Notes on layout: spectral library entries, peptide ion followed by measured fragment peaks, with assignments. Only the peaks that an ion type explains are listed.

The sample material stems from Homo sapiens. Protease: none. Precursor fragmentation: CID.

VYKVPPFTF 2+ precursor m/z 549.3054
608.309;10000 y5
835.471;9248 y7
490.303;6782 b4
707.378;4431 y6
235.144;2539 a2
831.476;2505 b7
932.525;2444 b8
391.235;2316 b3
263.139;2080 b2
466.767;1906 b8++
267.133;1348 y2
587.355;1279 b5
511.255;1272 y4
817.462;1174 y7-H2O
457.760;1046 b8-H2O++
590.298;1013 y5-H2O
998.535;987 y8
689.367;860 y6-H2O
Probability correct: 99%

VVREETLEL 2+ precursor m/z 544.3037
478.757;10000 b8++
827.464;6548 b7
469.752;4502 b8-H2O++
956.504;3535 b8
243.134;2705 y2-H2O
261.144;1267 y2
889.465;1248 y7
714.378;1179 b6
613.330;999 b5
355.244;921 b3
484.285;626 b4
Probability correct: 99%

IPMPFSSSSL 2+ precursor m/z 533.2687
480.230;10000 y5
934.434;9965 b9
586.307;9111 b5
724.352;3761 y7
916.422;2253 b9-H2O
847.405;2246 b8
219.134;1879 y2
673.338;1800 b6
342.184;1389 b3
375.185;1286 y4-H2O
760.366;1286 b7
Probability correct: 99%